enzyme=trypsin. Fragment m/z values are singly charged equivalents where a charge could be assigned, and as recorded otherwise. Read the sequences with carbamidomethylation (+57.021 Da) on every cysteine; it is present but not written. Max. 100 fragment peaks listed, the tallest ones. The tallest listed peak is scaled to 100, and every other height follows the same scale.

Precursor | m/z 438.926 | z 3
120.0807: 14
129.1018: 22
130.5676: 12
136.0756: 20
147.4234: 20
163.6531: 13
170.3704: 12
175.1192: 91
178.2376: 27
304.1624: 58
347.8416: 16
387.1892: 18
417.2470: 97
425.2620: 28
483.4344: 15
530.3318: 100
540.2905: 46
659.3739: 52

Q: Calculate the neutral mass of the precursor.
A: Neutral mass = 3 × (m/z − 1.00728) = 1313.756 Da.

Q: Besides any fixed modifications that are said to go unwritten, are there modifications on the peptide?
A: No reportable modification.

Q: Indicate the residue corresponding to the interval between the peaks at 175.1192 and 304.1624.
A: The gap is 129.0432, which matches glutamate (E), residue mass 129.0426.

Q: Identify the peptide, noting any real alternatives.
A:
- IKTELAELLER - near certain

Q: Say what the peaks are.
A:
530.3318 → y4+
417.2470 → y3+
175.1192 → y1+
304.1624 → y2+
659.3739 → y5+

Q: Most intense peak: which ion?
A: The ion at m/z 530.3318 is y4+, corresponding to the last 4 residues (LLER), charge 1+.